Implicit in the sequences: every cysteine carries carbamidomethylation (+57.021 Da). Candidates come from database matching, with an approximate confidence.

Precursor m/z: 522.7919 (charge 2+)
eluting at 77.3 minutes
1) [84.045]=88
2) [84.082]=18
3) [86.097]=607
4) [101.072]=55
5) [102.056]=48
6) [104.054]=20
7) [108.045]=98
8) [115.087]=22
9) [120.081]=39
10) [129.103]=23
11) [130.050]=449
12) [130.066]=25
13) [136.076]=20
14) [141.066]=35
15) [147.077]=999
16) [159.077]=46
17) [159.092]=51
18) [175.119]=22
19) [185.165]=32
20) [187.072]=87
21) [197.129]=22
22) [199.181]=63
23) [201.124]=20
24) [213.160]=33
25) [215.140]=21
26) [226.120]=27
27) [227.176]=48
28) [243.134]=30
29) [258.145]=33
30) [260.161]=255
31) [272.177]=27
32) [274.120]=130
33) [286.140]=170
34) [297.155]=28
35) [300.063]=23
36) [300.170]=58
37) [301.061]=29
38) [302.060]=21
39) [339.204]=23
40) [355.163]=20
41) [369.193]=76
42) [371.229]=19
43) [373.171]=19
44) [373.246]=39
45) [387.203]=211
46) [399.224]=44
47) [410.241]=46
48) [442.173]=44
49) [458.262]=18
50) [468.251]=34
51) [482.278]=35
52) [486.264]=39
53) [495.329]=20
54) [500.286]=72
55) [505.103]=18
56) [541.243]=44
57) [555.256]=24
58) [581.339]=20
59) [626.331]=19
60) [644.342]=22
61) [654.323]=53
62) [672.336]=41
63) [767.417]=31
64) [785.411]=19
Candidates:
1. ADVLSWLIQ - 99%
Precursor error: +3.9 ppm; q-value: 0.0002; Organism: Photorhabdus laumondii; Measured neutral mass: 1043.569 Da
Annotated peaks: y1 = 147.077, y2 = 260.161, y3 = 373.246, b2 = 187.072, b3 = 286.140, b4 = 399.224, b6 = 672.336, y1-NH3 = 130.050, y2-NH3 = 243.134, b5-H2O = 468.251, b6-H2O = 654.323, b7-H2O = 767.417, a2 = 159.077, a3 = 258.145, a4 = 371.229, a6 = 644.342, internal VL-CO = 185.165, internal LI-CO = 199.181, internal LS = 201.124, internal VL = 213.160, internal LI = 227.176, internal WL-CO = 272.177, internal SW = 274.120, internal WL = 300.170, internal LSW-H2O = 369.193, internal LSW = 387.203, internal LSWL = 500.286, Imm-Q-NH3 = 84.045, Imm-L/I = 86.097, Imm-Q = 101.072, Imm-W = 159.092

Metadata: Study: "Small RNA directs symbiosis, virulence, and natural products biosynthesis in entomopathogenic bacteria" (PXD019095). The sample analysed here came from Photorhabdus laumondii. The peptides result from digestion with trypsin. MS/MS acquired on Q Exactive.